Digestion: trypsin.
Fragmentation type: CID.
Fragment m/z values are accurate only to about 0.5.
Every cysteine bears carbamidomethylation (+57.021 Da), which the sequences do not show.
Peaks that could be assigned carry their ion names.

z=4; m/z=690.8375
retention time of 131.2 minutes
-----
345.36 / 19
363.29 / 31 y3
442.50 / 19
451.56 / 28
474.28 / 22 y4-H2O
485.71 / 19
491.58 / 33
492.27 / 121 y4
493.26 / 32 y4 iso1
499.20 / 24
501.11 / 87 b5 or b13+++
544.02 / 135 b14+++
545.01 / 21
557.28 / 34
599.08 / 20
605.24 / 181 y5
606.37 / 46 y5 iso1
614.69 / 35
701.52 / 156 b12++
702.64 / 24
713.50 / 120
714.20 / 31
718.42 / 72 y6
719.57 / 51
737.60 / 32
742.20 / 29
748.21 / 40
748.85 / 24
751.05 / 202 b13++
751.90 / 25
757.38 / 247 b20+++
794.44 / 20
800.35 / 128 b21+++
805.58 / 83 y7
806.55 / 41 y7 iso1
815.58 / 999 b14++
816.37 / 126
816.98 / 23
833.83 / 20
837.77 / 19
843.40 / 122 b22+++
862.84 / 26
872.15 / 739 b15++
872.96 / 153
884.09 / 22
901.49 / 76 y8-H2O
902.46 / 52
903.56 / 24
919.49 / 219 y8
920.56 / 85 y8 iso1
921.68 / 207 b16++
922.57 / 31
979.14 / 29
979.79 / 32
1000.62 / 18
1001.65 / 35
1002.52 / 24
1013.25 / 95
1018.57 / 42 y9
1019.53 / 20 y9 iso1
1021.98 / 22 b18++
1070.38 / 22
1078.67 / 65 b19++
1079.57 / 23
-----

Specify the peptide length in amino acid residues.
24 residues.

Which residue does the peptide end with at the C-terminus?
It is lysine (K).

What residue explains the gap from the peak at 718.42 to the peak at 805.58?
It works out to 87.16, which fits serine (S) (residue mass 87.03).

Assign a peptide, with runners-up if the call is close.
RGDGDVHFICDEVELVNSLIEESK 99%

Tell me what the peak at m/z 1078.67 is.
m/z 1078.67 is assigned as b19++, that is, the first 19 residues (RGDGDVHFICDEVELVNSL), charge 2+.

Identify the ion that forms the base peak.
The identity of the m/z 815.58 peak is b14++: the first 14 residues (RGDGDVHFICDEVE), charge 2+.